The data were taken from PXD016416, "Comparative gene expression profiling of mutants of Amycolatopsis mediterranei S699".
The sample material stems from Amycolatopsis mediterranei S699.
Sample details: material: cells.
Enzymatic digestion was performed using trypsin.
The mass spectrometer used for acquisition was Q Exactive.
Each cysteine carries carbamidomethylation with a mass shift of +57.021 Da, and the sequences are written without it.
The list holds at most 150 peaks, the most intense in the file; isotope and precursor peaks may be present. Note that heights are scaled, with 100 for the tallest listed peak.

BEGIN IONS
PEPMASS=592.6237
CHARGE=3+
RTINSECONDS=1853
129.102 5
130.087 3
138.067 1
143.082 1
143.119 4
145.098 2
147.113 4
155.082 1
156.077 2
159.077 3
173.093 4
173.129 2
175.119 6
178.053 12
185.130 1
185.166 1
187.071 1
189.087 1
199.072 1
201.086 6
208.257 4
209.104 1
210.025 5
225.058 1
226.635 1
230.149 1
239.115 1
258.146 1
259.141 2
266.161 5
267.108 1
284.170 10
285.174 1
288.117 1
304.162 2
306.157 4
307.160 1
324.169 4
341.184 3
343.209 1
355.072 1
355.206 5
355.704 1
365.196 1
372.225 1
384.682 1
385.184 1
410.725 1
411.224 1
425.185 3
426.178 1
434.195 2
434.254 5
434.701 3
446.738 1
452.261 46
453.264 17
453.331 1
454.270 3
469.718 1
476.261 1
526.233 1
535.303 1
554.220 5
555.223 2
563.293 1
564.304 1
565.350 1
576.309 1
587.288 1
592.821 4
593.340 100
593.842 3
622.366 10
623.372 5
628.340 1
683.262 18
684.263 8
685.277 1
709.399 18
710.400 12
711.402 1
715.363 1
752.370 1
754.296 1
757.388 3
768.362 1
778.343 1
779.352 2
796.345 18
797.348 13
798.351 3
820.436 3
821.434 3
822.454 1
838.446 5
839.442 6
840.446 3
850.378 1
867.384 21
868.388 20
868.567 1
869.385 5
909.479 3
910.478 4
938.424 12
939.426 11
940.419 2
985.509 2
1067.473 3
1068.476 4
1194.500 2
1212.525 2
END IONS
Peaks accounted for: 129.102 y1-H2O+ | 130.087 y1-NH3+ | 143.082 internal AA | 145.098 internal AT-CO | 147.113 y1+ | 155.082 internal AT-H2O | 159.077 a2+ | 173.093 internal AT | 185.130 internal LA | 187.071 b2+ | 201.086 internal AE | 209.104 internal AH | 226.635 y4++ | 239.115 internal TH | 258.146 internal SGI | 266.161 y2-H2O+ | 267.108 internal HE | 284.170 y2+ | 285.174 y2+ 13C | 288.117 b3+ | 306.157 internal PAH | 307.160 internal PAH 13C | 355.206 y3+ | 410.725 y8-H2O++ | 425.185 b4+ | 434.195 b8++ | 434.254 y4-H2O+ | 446.738 y9-NH3++ | 452.261 y4+ | 453.264 y4+ 13C | 454.270 y4+ 13C2 | 469.718 b9++ | 554.220 b5+ | 555.223 b5+ 13C | 565.350 y5+ | 622.366 y6+ | 623.372 y6+ 13C | 683.262 b6+ | 684.263 b6+ 13C | 709.399 y7+ | 710.400 y7+ 13C | 711.402 y7+ 13C2 | 778.343 b7-H2O+ | 796.345 b7+ | 797.348 b7+ 13C | 798.351 b7+ 13C2 | 820.436 y8-H2O+ | 838.446 y8+ | 867.384 b8+ | 868.388 b8+ 13C | 869.385 b8+ 13C2 | 909.479 y9+ | 938.424 b9+ | 939.426 b9+ 13C | 1067.473 b10+ | 1068.476 b10+ 13C
Sequence: DATHEELAAESGIPAHK (confidence 0.99)
PTMs: none
Molecular formula: C75H118N22O28
Matched intensity: 61%
Bonds covered: 15 of 16
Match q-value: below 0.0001
Protein: RNA polymerase sigma factor (RAM_13050, A0A9R0U819)
Protein's organism: Amycolatopsis mediterranei